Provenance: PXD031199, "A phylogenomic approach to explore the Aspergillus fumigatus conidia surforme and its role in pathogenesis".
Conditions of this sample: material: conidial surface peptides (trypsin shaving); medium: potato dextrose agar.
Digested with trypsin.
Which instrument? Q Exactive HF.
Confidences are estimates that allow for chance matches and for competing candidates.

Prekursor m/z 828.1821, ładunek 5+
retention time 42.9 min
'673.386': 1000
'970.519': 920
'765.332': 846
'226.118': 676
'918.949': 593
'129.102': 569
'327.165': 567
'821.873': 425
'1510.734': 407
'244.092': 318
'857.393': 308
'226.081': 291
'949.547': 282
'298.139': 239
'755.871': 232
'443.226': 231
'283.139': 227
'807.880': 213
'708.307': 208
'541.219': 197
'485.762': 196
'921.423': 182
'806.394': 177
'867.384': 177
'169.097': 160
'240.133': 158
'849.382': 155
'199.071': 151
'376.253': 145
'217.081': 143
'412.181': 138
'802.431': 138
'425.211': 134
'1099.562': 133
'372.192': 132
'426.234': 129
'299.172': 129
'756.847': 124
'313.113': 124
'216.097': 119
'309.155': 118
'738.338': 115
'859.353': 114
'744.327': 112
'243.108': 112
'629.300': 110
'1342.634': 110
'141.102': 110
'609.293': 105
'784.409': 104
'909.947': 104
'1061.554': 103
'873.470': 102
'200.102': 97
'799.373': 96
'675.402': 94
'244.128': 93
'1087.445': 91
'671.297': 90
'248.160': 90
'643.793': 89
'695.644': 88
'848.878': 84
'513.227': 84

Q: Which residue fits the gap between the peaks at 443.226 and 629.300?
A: Taking the difference yields 186.074, in agreement with tryptophan (W), residue mass 186.079.

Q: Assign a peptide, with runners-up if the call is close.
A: AGDKAWDDERAAENLAQNESEPQTPANEEPAEPAEKTK
Conf.: 99%

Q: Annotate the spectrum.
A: 129.102 (y1-H2O), 141.102 (internal PA-CO), 169.097 (internal PA), 199.071 (internal ES-H2O), 200.102 (internal AQ), 216.097 (a3), 217.081 (internal ES), 226.081 (b3-H2O), 226.118 (internal PQ), 243.108 (internal QN), 244.092 (b3), 244.128 (internal DK), 248.160 (y2), 283.139 (internal PAN), 298.139 (internal EPA), 299.172 (internal NLA), 309.155 (internal PQT-H2O), 327.165 (internal PQT), 376.253 (y3), 412.181 (internal PANE), 425.211 (b5-H2O), 426.234 (internal PAEK), 443.226 (b5), 485.762 (y9²⁺), 629.300 (b6), 643.793 (b12²⁺), 673.386 (y6), 695.644 (b19³⁺), 708.307 (b13²⁺), 744.327 (b7), 755.871 (y14²⁺), 765.332 (b14²⁺), 784.409 (y7-H2O), 802.431 (y7), 806.394 (y15²⁺), 821.873 (b15²⁺), 848.878 (b16-NH3²⁺), 849.382 (b16-NH3²⁺ 13C), 857.393 (b16²⁺), 859.353 (b8), 873.470 (y8), 909.947 (y17-H2O²⁺), 918.949 (y17²⁺), 921.423 (b17²⁺), 970.519 (y9), 1099.562 (y10), 1342.634 (y12), 1510.734 (y14)

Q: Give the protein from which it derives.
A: Uncharacterized protein C16A3.08c (Aud_003385, A0A8E0QPE2, Aspergillus udagawae), residues 137 to 174; number of other genes with the same peptide: 4.

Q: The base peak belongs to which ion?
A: Ion: y6. m/z: 673.386. Corresponds to the last 6 residues (PAEKTK), charge 1+.

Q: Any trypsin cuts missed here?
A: Missed cleavage count: 3; located after K4, R10 and K36.

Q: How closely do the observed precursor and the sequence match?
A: The expected m/z is 828.1841, making the error -2.5 ppm.